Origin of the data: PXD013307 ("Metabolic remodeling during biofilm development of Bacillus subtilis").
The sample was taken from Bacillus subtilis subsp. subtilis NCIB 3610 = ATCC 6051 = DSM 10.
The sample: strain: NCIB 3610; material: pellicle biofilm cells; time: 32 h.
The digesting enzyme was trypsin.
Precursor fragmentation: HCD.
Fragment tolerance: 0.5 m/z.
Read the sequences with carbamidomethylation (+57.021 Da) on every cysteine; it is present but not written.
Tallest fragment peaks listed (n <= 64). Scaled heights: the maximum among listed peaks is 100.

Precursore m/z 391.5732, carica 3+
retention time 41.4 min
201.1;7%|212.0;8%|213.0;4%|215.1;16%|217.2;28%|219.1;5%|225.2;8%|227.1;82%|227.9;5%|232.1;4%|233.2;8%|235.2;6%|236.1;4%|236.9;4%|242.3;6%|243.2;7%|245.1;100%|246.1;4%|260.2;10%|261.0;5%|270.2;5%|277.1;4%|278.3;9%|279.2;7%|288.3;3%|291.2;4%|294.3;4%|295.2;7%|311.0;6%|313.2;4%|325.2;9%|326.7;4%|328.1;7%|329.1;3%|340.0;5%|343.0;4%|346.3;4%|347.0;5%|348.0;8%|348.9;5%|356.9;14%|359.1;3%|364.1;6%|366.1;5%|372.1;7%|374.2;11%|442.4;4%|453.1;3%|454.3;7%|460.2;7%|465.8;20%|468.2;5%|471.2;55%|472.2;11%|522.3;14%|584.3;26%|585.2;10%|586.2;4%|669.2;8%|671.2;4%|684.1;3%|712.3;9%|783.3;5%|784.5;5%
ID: ELFAKLPNLK
Probability: 0.99
PTMs: none | Monoisotopic mass: 1171.6965 Da | Matched intensity: 30% | Backbone bonds with an ion: 7 of 9 | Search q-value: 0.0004 | From protein: 2-oxoglutarate dehydrogenase E1 component (odhA, P23129) | Location: 868-877 | Measured neutral mass: 1171.698 Da
Fragment annotation:
ion	m/z
a2	215.1
b2-H2O	225.2
y2	260.2
y6++	356.9
y3	374.2
y8++	465.8
y4	471.2
y4 M+1	472.2
y9++	522.3
y5	584.3
y5 M+1	585.2
y6	712.3